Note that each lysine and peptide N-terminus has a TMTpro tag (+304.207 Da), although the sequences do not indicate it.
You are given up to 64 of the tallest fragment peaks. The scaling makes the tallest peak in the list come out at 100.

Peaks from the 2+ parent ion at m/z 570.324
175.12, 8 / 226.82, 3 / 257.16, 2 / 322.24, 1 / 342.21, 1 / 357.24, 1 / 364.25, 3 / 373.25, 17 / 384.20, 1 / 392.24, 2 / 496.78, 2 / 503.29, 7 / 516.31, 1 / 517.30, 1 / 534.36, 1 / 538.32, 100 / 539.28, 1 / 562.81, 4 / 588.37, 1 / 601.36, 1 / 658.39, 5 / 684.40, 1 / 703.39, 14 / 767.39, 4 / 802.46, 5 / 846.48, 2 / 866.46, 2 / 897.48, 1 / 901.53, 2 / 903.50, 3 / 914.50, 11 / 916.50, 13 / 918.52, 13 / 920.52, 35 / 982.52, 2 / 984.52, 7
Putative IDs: {"SM(ox)LDVVR": "90%"}
Modifications: oxidation on M2; Elemental formula: C42[13C]7H87N11[15N]2O15S; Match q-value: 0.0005; Order not shown by the fragments: L3-D4
Peak annotations: 175.12 [y(1)]; 257.16 [y(2)-NH3]; 364.25 [a(1)]; 373.25 [y(3)]; 392.24 [b(1)]; 538.32 [precursor-CH4SO++]; 539.28 [b(2)]; 588.37 [b(3)-CH4SO]; 601.36 [y(5)]; 684.40 [y(6)-CH4SO]; 703.39 [b(4)-CH4SO]; 767.39 [b(4)]; 802.46 [b(5)-CH4SO]; 866.46 [b(5)]; 901.53 [b(6)-CH4SO]

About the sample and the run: The digestion used trypsin. Spectra were acquired on Orbitrap Fusion Lumos.